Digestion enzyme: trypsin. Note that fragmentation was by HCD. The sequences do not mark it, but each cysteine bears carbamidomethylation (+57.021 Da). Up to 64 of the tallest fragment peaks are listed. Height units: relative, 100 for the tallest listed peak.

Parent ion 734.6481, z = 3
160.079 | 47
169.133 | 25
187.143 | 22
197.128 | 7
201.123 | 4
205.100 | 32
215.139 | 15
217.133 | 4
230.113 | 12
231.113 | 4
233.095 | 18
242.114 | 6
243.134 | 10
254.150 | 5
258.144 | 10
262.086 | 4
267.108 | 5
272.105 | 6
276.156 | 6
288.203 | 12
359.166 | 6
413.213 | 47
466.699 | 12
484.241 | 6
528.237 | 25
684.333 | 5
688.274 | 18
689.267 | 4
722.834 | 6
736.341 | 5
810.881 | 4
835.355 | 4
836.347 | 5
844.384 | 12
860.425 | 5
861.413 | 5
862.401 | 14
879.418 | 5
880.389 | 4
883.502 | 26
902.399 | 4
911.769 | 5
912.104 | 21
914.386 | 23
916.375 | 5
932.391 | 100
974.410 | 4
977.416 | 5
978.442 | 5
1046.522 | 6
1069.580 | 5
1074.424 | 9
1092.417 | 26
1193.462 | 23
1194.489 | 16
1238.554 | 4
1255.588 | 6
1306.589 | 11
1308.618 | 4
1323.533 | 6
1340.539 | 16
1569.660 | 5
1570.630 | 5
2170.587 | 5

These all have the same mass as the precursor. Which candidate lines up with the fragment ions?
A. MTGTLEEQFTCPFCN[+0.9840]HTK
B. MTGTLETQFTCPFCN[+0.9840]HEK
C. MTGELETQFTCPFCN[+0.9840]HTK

Pick B, MTGTLETQFTCPFCN[+0.9840]HEK. The b and y ion matches total 2 for A, 13 for B and 1 for C.

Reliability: confident, 99%
Interpreted peaks: 187.143 int(TL-CO), 197.128 int(TL-H2O), 205.100 a2, 215.139 int(TL), 230.113 int(TQ), 233.095 b2, 243.134 int(LE), 258.144 y2-H2O, 262.086 int(TC), 267.108 int(HE), 272.105 b3-H2O, 276.156 y2, 413.213 y3, 466.699 y7^2, 528.237 y4, 688.274 y5, 835.355 y6, 844.384 b8-H2O, 862.401 b8, 914.386 y7-H2O, 932.391 y7, 1074.424 y8-H2O, 1092.417 y8, 1193.462 y9, 1323.533 y10-NH3, 1340.539 y10, 1569.660 y12